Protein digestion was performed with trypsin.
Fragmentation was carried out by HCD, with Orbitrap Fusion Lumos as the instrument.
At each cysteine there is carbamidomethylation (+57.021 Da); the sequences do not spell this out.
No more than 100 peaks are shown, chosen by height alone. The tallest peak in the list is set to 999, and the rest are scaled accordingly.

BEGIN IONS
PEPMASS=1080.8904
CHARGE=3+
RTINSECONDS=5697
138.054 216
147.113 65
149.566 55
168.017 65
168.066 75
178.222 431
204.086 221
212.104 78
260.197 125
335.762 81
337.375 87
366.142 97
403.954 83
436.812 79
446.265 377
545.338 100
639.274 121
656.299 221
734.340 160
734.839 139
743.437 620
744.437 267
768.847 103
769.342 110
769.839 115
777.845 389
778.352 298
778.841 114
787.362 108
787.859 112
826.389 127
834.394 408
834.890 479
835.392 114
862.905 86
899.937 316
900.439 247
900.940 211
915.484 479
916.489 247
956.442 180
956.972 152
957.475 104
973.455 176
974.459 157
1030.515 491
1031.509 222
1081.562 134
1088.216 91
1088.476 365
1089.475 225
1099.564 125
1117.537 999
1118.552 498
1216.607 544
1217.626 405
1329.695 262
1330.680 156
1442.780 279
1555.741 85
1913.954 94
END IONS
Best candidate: NEANNLGM[Oxidation]LDPNSVSLIILVSDGDPTVGELK
Confidence: high
Alternatives: none
PTMs: oxidation on M8
Formula: C138H230N36O51S
Error: +8.1 ppm
Share of listed intensity explained: 47%
Stretches of unproven order: N1-L6, G7-L9, P11-I17, G23-D24, P25-T26, G28-E29
Ion assignments: y1 at 147.113; int PN at 212.104; y2 at 260.197; y4 at 446.265; y5 at 545.338; b6-NH3 at 639.274; b6 at 656.299; y7 at 743.437; y7 M+1 at 744.437; y9 at 915.484; y9 M+1 at 916.489; b9 at 973.455; b9 M+1 at 974.459; y10 at 1030.515; y10 M+1 at 1031.509; b10 at 1088.476; b10 M+1 at 1089.475; y11 at 1117.537; y12 at 1216.607; y13 at 1329.695; y14 at 1442.780